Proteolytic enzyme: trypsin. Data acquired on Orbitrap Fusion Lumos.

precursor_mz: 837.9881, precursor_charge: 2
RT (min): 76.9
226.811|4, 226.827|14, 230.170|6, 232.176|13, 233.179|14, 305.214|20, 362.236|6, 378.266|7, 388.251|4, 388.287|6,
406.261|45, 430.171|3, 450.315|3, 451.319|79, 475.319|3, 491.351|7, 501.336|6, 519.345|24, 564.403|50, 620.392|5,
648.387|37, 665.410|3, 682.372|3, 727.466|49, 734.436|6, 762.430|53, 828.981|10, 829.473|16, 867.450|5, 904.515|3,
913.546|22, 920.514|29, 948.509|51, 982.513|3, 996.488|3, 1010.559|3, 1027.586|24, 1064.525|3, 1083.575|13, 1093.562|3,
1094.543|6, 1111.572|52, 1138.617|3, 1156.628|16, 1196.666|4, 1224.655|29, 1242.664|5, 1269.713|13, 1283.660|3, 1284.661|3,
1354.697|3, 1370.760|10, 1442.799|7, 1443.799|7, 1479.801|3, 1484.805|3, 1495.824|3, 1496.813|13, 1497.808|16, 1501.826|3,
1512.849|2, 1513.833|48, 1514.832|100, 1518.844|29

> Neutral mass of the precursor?
(m/z − 1.00728) × 2 = 1673.962 Da.

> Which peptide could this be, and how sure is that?
[+304.2071]-TIENWYLK[+304.2071]
Certainty: near certain, 99%

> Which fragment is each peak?
305.214 tag ion, 378.266 a1+, 406.261 b1+, 430.171 int. ENW, 451.319 y1+, 491.351 a2+, 501.336 b2-H2O+, 519.345 b2+, 564.403 y2+, 620.392 a3+, 648.387 b3+, 727.466 y3+, 734.436 a4+, 762.430 b4+, 828.981 precursor-H2O++, 829.473 precursor-NH3++, 913.546 y4+, 920.514 a5+, 948.509 b5+, 1010.559 y5-NH3+, 1027.586 y5+, 1083.575 a6+, 1093.562 b6-H2O+, 1094.543 b6-NH3+, 1111.572 b6+, 1138.617 y6-H2O+, 1156.628 y6+, 1196.666 a7+, 1224.655 b7+, 1269.713 y7+